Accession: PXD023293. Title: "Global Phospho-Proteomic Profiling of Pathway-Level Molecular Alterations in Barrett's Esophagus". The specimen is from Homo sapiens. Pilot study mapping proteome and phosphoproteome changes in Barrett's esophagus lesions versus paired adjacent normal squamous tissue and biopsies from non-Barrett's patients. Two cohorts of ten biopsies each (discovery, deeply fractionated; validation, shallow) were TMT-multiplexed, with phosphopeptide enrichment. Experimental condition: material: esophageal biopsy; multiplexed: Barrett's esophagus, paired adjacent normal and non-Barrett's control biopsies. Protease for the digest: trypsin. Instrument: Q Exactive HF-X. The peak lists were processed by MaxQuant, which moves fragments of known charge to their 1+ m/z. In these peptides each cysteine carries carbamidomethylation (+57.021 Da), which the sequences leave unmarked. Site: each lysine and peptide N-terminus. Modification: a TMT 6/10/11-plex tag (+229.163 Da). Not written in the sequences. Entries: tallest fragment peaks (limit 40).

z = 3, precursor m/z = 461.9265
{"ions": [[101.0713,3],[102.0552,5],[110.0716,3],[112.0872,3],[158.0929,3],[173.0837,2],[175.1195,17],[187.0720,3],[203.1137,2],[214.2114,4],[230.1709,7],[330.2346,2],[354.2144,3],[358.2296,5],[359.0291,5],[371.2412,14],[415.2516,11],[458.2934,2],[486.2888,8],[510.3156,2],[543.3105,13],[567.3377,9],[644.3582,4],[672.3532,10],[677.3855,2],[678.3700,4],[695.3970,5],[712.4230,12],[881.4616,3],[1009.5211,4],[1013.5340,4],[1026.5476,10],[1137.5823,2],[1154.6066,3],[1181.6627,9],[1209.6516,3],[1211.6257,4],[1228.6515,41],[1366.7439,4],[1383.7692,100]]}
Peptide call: QGAGEQGRPVR (prob. 0.99)
Monoisotopic mass: 1382.7581 Da | Mass error: -0.3 ppm | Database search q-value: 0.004 | Protein: Y-box-binding protein 1 (YBX1, P67809) | Taxon: Homo sapiens
Peaks accounted for: 101.0713 (imm Q) | 102.0552 (imm E) | 112.0872 (imm R-NH3) | 158.0929 (y1-NH3) | 175.1195 (y1) | 230.1709 (cleaved tag) | 330.2346 (a1) | 354.2144 (y3-NH3) | 358.2296 (b1) | 371.2412 (y3) | 415.2516 (b2) | 458.2934 (a3) | 486.2888 (b3) | 510.3156 (y4-NH3) | 543.3105 (b4) | 567.3377 (y5-NH3) | 644.3582 (a5) | 672.3532 (b5) | 695.3970 (y6-NH3) | 712.4230 (y6) | 881.4616 (y8-NH3) | 1009.5211 (y10-NH3) | 1013.5340 (b8) | 1026.5476 (y10) | 1181.6627 (a10) | 1209.6516 (b10) | 1383.7692 (p)